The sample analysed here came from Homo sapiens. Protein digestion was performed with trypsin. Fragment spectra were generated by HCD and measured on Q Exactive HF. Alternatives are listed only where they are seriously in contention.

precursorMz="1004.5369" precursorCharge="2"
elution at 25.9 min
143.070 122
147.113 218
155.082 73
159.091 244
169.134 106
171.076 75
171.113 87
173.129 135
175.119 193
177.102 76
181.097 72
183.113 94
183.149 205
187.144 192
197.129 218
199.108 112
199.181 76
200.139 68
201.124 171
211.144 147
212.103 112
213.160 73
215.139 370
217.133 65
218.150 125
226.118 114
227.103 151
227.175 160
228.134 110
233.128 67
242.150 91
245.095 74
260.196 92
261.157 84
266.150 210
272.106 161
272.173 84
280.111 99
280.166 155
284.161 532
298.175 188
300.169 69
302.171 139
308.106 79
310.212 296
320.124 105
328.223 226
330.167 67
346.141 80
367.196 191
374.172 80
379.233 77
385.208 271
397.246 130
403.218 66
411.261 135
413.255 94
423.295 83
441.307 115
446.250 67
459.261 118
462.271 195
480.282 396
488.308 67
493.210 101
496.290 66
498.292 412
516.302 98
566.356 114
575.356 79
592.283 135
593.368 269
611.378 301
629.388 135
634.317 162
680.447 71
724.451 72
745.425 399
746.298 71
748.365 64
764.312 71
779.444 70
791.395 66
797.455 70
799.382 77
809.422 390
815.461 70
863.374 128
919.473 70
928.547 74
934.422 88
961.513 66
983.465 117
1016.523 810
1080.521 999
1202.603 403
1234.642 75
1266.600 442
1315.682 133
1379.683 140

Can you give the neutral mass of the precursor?
2007.059 Da; that is (m/z − 1.00728) times 2.

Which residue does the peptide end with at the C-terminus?
Lysine, K.

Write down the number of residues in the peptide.
Length: 17 residues.

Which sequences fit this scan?
LSTLTLLWPC[Propionamide]PM[Oxidation]TFVAK - 0.90

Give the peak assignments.
1080.521	y9
1016.523	y9-CH4SO
284.161	b3-H2O
1266.600	y10
498.292	b5-H2O
1202.603	y10-CH4SO
745.425	y7-CH4SO
809.422	y7
611.378	b6-H2O
310.212	internal LTL-H2O
159.091	Imm-W
328.223	internal LTL
147.113	y1
201.124	b2
1379.683	y11
302.171	b3
592.283	internal PM[Oxidation]TFV
629.388	b6
173.129	a2
1315.682	y11-CH4SO
397.246	b4-H2O
218.150	y2
983.465	y8
441.307	internal LTLL
493.210	internal PM[Oxidation]TF
516.302	b5
413.255	internal LLW
183.113	b2-H2O
346.141	internal PM[Oxidation]T
928.547	b8
764.312	internal PC[Propionamide]PM[Oxidation]TF
919.473	y8-CH4SO
200.139	y2-H2O
488.308	a5
403.218	internal STLT

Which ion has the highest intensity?
Ion: y9. m/z: 1080.521. Corresponds to the last 9 residues (PCPMTFVAK), charge 1+.

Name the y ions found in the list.
y1, y2, y7, y8, y9, y10 and y11.

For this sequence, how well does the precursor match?
Expected m/z 1004.5359; deviation +1.0 ppm.